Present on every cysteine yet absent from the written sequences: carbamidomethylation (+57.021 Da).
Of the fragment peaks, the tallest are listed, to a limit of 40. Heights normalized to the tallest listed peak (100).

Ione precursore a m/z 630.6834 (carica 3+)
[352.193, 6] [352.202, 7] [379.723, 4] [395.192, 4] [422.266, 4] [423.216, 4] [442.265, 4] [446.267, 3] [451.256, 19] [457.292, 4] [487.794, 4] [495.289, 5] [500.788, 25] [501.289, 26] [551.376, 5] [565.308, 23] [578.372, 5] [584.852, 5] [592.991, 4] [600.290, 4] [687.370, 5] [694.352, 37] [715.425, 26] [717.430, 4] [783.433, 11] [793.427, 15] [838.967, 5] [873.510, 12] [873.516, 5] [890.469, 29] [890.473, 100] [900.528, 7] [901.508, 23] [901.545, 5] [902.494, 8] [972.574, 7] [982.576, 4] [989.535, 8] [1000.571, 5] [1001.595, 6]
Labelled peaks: b3 352.202, internal-HWV 423.216, b7^2 451.256, b8^2 500.788, b8^2 isotope 501.289, y5 565.308, b5 578.372, y15^3 592.991, y6 694.352, b6 715.425, y7 793.427, a7 873.510, y8 890.473, b7 901.508, a8 972.574, b8-H2O 982.576, y9 989.535, b8 1000.571
Rank 1: LTHLLHWVPVESGVFR
Match probability: 0.99
Elemental formula: C90H136N24O21; Backbone bonds with an ion: 9 of 15; Observed mass: 1889.028 Da

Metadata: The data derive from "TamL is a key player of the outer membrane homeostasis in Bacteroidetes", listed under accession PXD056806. This one is from Flavobacterium johnsoniae. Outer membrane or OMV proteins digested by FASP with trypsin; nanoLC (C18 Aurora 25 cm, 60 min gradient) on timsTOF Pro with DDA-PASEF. Sample conditions: medium: CYE medium. Enzyme used for proteolysis: trypsin. The instrument used was timsTOF Pro.